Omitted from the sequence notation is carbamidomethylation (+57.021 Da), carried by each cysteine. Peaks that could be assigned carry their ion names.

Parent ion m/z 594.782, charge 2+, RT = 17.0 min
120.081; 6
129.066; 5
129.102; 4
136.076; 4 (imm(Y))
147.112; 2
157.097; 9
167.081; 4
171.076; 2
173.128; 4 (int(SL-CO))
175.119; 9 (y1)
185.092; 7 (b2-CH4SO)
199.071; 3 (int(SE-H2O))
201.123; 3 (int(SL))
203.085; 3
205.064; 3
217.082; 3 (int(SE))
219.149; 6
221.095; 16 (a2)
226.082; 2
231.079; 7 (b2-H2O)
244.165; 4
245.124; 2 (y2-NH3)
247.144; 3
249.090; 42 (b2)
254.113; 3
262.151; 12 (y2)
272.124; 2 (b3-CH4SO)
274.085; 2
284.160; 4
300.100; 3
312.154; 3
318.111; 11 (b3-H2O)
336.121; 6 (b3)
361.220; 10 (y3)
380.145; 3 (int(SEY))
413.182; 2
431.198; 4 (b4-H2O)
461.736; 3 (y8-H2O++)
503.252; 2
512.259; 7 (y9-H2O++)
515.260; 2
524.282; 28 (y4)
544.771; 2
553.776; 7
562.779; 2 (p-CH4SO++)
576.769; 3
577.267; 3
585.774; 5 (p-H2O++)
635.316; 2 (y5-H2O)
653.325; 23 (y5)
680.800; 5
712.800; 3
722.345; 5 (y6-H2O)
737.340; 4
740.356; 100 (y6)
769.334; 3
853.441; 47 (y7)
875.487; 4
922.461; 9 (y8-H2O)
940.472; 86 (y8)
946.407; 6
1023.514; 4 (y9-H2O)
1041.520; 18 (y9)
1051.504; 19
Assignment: M(+15.99)TSLSEYVSR
Est. probability: 0.99
Mods: oxidation on M1; Elemental formula: C49H81N13O19S; Intensity explained: 78%; Bonds covered: 9 of 9; Protein match: Heat shock protein HSP 90-beta (HSP90AB1, P08238); Protein positions: 466-475; Residues whose order the peaks leave open: none

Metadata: The sample comes from Homo sapiens. Conditions of this sample: run type: fraction series; strain: HEK293; material: cells; fraction: 10. Fragmentation was carried out by HCD.